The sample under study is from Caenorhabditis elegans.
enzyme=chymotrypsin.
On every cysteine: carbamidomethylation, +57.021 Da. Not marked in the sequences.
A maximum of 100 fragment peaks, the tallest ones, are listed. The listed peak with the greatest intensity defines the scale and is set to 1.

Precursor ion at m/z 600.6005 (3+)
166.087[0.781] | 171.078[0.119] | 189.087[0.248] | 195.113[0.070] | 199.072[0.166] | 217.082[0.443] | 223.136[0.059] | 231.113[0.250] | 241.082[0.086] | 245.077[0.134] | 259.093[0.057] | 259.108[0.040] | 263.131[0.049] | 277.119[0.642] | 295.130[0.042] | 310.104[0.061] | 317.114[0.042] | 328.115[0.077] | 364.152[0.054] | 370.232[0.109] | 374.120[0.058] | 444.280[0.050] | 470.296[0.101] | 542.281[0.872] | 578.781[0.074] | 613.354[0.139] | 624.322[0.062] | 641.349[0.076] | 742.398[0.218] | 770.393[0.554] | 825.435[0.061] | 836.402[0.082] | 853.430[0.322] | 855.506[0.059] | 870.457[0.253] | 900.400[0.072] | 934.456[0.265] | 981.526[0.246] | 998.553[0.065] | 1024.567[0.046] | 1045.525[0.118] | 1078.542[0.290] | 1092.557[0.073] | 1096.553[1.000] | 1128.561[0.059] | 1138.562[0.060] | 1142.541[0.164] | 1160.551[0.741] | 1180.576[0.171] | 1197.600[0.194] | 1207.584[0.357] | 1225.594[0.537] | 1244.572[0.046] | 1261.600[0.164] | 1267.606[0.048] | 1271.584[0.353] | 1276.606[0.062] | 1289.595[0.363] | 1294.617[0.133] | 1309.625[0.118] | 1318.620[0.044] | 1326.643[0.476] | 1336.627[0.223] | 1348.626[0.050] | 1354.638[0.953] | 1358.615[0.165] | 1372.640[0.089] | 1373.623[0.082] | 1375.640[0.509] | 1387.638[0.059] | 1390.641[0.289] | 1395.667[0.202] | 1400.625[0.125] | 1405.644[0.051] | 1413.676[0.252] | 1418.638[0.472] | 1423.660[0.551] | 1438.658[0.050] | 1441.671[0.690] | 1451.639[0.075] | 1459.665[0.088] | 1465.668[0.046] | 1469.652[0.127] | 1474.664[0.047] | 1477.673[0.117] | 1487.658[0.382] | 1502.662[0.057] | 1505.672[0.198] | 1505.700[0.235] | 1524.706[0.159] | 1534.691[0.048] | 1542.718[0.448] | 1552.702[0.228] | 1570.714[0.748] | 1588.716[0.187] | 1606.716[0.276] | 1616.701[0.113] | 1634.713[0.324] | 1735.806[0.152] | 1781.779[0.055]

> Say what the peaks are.
166.09 = y1 +F, 295.13 = y2 +E, 370.23 = b3 +RGR, 542.28 = b5 +GD, 641.35 = b6 +V, 770.39 = b7 +E, 1045.53 = b9 +M(ox)K, 1160.55 = b10 +D, 1289.60 = b11 +E, 1418.64 = b12 +E, 1505.67 = b13 +S, 1634.71 = b14 +E, 277.12 = y2-H2O, 364.15 = y3-H2O, 263.13 = b5-NH3(2+), 624.32 = b6-NH3, 853.43 = b8-CH4SO, 900.40 = b8-NH3, 981.53 = b9-CH4SO, 1096.55 = b10-CH4SO, 1142.54 = b10-H2O, 1225.59 = b11-CH4SO, 1271.58 = b11-H2O, 1354.64 = b12-CH4SO, 1400.63 = b12-H2O, 1441.67 = b13-CH4SO, 1487.66 = b13-H2O, 1570.71 = b14-CH4SO, 1616.70 = b14-H2O, 613.35 = a6, 742.40 = a7, 1261.60 = a11, 1390.64 = a12, 1477.67 = a13, 1606.72 = a14, 374.12 = int(DEE)

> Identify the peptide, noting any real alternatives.
1. RGRGDVEM(ox)KDEESEF - 99%

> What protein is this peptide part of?
WD_REPEATS_REGION domain-containing protein (pwp-1, Q9NAQ2), residues 65 to 79.

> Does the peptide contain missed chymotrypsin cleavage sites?
No.

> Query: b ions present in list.
b3, b5, b6, b7, b9, b10, b11, b12, b13 and b14.